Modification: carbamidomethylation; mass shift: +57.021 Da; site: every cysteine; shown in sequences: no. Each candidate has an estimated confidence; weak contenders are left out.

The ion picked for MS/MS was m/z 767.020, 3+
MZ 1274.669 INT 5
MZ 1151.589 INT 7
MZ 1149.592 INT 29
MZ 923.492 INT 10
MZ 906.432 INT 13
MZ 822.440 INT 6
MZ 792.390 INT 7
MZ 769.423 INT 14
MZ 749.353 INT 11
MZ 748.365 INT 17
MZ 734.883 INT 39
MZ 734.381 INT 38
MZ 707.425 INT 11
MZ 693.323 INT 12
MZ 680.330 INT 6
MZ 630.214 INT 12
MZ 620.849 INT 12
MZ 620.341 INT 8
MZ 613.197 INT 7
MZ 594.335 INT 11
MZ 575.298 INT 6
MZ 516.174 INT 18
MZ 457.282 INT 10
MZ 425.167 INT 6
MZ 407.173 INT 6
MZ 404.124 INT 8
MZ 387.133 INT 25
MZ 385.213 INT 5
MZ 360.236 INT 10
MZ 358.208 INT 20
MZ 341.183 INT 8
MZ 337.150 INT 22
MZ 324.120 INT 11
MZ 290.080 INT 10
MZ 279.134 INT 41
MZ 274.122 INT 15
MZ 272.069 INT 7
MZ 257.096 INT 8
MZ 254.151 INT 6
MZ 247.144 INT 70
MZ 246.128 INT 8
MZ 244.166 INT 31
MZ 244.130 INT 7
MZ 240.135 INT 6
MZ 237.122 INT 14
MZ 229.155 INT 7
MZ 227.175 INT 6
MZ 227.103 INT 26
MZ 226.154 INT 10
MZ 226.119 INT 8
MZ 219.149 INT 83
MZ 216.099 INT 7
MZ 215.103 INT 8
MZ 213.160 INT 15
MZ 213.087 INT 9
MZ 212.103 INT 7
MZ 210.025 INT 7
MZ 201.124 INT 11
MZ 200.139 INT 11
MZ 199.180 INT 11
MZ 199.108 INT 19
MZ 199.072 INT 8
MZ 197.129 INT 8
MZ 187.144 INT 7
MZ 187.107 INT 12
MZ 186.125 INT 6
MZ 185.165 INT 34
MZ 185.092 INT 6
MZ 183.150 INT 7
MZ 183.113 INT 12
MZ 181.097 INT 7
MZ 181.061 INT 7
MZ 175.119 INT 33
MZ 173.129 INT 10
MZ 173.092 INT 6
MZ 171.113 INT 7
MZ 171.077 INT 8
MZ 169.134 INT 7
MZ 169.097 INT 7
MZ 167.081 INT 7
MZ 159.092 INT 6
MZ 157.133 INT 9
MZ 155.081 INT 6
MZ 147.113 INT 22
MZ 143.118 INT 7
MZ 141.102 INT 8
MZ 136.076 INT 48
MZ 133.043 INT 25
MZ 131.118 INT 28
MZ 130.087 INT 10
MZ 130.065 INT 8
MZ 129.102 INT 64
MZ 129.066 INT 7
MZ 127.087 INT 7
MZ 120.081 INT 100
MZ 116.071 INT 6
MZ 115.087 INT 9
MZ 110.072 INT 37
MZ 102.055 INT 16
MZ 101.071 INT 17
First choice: FVLCPECEN(deam)PETDLHVNPK
Certainty: possible, 60%
Other candidates: FVLCPECENPETDLHVNPK via the M+1 peak - possible, 40%
Either deamidation, or the instrument picked a heavier isotope.
From protein: Eukaryotic translation initiation factor 5 (EIF5, P55010); Protein's organism: Homo sapiens
Fragment assignments (best match):
102.055 → imm E
110.072 → imm H
120.081 → imm F
129.102 → y1-18
130.087 → y1-17
133.043 → imm C(cam)
147.113 → y1
219.149 → a2
226.154 → y2-18
244.166 → y2
247.144 → b2
341.183 → y3-17
358.208 → y3
387.133 → int(CPE)
457.282 → y4
516.174 → int(PECE)
575.298 → y10^2
594.335 → y5
693.323 → int(PETDLH)
707.425 → y6
822.440 → y7
923.492 → y8
1149.592 → y10

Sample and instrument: Organism(s): Homo sapiens. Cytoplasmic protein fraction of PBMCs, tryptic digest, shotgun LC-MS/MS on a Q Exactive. The sample: material: peripheral blood mononuclear cells; treatment: inflammatory stimulation plus dexamethasone; extract: cytoplasmic proteins. Digest: trypsin. The technique used to fragment the peptides was HCD.